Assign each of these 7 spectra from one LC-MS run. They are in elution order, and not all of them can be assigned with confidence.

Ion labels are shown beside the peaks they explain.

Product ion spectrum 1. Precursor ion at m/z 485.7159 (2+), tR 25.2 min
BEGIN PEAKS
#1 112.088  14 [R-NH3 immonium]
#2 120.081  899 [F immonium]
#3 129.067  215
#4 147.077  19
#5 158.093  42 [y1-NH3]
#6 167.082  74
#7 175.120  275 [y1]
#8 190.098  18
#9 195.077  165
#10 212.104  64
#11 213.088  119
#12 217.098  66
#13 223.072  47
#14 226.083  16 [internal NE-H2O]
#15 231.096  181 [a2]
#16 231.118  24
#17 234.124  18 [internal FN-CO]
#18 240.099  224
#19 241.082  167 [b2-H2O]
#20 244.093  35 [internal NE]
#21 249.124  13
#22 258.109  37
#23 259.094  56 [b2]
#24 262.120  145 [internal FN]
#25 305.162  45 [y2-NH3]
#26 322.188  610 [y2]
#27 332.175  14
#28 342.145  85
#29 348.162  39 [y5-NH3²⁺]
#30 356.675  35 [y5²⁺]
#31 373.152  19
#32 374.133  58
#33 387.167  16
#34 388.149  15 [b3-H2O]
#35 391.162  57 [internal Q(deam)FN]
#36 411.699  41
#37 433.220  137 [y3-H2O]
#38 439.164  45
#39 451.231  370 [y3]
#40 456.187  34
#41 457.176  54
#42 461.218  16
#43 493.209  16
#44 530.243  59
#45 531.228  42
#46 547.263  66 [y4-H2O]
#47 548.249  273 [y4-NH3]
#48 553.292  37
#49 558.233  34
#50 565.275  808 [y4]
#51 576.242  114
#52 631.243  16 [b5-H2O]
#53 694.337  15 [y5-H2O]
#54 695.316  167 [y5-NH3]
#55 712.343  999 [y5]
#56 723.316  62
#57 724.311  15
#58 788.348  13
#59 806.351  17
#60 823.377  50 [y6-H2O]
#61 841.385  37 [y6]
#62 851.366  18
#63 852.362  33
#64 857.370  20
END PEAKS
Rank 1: EQ(deam)FNEFR
ID confidence: good
Matched intensity: 74%
Cleavages seen: 6 of 6
Species: Homo sapiens
Order not shown by the fragments: none

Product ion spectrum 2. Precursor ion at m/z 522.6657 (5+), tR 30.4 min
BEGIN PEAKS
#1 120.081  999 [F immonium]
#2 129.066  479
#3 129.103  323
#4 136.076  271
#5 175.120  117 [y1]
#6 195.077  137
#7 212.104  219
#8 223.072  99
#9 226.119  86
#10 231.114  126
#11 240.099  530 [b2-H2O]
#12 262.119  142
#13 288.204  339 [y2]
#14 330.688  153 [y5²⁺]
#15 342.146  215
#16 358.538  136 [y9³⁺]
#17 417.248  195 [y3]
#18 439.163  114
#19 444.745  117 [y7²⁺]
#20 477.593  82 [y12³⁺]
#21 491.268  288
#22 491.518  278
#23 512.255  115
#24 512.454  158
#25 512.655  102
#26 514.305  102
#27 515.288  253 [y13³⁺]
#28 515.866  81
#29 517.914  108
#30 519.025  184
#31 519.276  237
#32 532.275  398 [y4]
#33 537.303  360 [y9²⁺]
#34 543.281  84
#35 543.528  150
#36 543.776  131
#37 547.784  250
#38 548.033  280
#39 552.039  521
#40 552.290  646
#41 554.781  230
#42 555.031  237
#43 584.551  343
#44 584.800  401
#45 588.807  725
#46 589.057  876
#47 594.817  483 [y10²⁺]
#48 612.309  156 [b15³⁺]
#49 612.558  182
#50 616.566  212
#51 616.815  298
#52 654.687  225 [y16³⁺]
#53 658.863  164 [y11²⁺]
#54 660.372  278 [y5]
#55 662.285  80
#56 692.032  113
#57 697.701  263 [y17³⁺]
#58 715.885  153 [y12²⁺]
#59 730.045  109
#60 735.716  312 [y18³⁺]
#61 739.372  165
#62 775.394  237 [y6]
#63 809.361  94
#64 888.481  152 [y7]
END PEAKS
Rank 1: EQFNEFRDLNKDGKLDKDEIR
ID confidence: firm
Matched intensity: 38%
Cleavages seen: 15 of 20
Species: Homo sapiens
Order not shown by the fragments: E1-F3, F6-D8, G13-K14

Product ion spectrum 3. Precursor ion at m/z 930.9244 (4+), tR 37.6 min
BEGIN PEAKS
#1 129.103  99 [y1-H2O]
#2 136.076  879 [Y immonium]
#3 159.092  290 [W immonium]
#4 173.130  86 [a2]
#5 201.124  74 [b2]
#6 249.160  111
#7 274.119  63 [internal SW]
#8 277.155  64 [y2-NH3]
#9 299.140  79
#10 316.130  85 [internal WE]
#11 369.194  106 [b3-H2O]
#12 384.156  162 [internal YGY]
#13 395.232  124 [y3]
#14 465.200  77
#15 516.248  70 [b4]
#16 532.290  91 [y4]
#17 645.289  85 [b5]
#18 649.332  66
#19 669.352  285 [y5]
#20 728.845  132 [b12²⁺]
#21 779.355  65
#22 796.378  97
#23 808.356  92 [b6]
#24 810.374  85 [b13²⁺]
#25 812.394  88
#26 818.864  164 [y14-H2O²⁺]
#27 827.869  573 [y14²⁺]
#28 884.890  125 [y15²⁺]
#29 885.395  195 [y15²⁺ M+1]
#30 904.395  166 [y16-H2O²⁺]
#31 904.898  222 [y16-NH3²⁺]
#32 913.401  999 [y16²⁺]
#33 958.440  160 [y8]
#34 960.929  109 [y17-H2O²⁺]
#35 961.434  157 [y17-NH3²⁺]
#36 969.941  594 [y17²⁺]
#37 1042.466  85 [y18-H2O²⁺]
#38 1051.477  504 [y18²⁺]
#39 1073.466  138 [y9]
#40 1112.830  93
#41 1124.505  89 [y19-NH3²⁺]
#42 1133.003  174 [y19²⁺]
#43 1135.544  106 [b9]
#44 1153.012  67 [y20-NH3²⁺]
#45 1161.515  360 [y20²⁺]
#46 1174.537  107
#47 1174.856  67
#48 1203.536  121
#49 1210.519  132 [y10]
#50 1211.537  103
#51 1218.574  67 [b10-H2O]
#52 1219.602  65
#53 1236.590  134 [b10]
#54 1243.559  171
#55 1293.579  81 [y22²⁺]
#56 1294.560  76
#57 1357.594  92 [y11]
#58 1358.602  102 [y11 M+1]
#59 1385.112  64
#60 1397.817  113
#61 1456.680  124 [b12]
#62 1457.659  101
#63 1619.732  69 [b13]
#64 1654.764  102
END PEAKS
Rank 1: ISWEEYKQATYGYYLGNPAEFHDSSDHHTFK
ID confidence: firm
Matched intensity: 83%
Cleavages seen: 20 of 30
Species: Homo sapiens
Order not shown by the fragments: I1-S2, W3-E4, K7-A9, P18-E20, S24-D26, T29-K31

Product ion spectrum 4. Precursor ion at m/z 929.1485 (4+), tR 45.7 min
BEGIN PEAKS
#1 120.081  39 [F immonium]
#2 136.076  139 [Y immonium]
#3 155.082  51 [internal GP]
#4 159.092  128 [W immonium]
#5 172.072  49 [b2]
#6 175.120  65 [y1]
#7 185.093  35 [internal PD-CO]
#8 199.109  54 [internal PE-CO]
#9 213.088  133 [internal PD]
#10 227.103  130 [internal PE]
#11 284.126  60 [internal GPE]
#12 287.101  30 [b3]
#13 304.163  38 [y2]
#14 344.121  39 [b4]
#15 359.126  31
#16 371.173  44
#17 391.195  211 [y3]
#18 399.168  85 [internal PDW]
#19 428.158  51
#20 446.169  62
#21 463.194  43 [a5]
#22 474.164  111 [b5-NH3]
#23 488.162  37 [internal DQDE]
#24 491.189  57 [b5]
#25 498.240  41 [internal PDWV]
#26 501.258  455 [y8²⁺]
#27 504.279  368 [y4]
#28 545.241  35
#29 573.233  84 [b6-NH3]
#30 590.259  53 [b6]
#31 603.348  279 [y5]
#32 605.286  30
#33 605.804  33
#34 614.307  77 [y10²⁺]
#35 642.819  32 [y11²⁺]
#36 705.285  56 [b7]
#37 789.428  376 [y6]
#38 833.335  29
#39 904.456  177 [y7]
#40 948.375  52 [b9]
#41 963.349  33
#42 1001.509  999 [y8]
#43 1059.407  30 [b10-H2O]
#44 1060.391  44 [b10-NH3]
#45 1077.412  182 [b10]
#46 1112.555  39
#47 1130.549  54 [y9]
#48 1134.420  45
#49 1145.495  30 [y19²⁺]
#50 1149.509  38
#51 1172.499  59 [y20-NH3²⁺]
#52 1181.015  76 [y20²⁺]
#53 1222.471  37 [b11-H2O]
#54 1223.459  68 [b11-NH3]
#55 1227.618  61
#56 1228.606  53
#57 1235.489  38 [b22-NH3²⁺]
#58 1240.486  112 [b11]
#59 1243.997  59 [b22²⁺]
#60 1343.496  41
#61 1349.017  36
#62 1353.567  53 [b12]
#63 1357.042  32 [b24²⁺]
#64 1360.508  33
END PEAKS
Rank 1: NGDGFVDQDEYIADM(ox)FSHEENGPEPDWVLSER
ID confidence: firm
Matched intensity: 89%
Cleavages seen: 22 of 31
Species: Homo sapiens
Order not shown by the fragments: N1-G2, Q8-D9, D14-N21

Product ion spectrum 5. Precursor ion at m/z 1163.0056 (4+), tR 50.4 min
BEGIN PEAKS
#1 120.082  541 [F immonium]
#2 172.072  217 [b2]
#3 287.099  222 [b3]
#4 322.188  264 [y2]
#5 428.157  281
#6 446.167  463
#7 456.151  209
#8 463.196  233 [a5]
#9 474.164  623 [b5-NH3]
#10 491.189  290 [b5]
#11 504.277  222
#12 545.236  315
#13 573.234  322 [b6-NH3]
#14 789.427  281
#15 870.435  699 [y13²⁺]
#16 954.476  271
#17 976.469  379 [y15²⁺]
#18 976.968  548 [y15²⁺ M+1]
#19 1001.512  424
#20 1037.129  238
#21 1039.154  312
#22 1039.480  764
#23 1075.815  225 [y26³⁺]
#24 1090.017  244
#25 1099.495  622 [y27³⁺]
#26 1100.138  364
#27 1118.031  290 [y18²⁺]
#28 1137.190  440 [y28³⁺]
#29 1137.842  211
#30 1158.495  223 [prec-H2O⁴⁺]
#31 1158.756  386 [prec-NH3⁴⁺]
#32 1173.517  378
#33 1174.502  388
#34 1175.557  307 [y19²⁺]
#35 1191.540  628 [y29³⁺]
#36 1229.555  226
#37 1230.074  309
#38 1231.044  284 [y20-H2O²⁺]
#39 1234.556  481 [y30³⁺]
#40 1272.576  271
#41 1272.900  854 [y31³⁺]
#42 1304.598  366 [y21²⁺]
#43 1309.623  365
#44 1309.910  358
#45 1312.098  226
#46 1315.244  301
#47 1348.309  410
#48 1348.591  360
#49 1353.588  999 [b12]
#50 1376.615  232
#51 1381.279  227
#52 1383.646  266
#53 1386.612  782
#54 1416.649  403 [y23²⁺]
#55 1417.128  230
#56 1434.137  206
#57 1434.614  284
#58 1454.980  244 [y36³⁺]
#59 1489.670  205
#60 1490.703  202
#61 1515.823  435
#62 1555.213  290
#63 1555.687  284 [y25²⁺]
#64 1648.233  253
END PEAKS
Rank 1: NGDGFVDQDEYIADMFSHEEN(deam)GPEPDWVLSEREQFNEFR
ID confidence: fair
Lower-ranked matches: NGDGFVDQDEYIADMFSHEENGPEPDWVLSEREQFNEFR as its M+1 isotope [speculative]
Species: Homo sapiens

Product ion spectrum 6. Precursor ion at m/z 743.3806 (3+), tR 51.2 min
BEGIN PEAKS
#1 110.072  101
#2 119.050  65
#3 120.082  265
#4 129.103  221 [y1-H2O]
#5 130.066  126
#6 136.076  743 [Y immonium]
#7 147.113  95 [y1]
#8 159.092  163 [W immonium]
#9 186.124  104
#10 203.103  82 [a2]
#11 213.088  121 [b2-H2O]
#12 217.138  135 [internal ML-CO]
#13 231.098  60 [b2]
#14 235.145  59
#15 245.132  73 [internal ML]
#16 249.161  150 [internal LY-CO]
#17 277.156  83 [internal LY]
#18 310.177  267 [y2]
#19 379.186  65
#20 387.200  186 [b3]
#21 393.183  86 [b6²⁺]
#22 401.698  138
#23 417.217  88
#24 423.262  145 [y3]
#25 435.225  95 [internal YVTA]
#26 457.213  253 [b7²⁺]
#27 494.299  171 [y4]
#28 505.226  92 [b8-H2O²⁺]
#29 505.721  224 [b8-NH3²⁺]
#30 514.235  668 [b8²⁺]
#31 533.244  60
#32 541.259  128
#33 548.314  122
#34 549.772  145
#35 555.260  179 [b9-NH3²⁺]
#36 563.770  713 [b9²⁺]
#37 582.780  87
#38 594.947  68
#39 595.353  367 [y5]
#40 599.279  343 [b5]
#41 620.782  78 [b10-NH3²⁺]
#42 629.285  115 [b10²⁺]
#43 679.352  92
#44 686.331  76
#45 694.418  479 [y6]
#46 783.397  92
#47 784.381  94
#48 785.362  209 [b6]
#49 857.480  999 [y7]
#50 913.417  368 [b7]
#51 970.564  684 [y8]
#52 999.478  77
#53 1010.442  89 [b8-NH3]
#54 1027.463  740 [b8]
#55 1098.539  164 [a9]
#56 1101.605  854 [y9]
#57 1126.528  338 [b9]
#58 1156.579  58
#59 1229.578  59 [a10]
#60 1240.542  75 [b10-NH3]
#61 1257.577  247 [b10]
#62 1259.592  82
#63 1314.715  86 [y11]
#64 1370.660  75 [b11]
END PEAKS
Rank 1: TERPDWQNVMLYVTAIYK as its M+1 isotope
ID confidence: good
Matched intensity: 84%
Cleavages seen: 15 of 17
Species: Homo sapiens
Order not shown by the fragments: T1-E2, P4-D5

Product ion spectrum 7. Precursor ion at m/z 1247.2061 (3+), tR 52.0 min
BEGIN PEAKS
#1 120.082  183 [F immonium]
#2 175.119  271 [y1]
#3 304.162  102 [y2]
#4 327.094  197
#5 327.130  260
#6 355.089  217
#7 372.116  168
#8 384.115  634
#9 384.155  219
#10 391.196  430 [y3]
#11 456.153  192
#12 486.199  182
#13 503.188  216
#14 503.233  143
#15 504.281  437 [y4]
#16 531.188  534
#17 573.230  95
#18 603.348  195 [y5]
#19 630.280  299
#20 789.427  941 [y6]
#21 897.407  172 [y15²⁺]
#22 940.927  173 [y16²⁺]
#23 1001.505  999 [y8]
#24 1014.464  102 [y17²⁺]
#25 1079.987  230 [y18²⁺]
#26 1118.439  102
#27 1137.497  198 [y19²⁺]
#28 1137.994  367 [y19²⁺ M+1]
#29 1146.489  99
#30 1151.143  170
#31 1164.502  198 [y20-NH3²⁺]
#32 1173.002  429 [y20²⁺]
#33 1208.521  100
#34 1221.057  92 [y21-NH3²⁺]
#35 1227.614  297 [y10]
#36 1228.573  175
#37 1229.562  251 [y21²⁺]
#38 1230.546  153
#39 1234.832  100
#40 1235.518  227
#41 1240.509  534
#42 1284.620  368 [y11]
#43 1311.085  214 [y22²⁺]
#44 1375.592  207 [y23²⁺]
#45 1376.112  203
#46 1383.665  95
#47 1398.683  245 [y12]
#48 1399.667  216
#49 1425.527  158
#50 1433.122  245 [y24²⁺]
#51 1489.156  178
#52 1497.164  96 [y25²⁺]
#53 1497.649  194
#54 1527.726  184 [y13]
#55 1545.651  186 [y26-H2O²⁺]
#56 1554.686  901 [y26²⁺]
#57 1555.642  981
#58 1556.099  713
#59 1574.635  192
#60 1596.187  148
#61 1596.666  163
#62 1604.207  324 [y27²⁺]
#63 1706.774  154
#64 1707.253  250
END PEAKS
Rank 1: (ac)-NGDGFVDQDEYIADMFSHEENGPEPDWVLSER
ID confidence: firm
Matched intensity: 51%
Cleavages seen: 24 of 31
Species: Homo sapiens
Order not shown by the fragments: N1-F5, H18-E19, P23-E24, P25-D26

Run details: The biological source of the sample is Homo sapiens. Protease used: trypsin. The fragmentation method was HCD.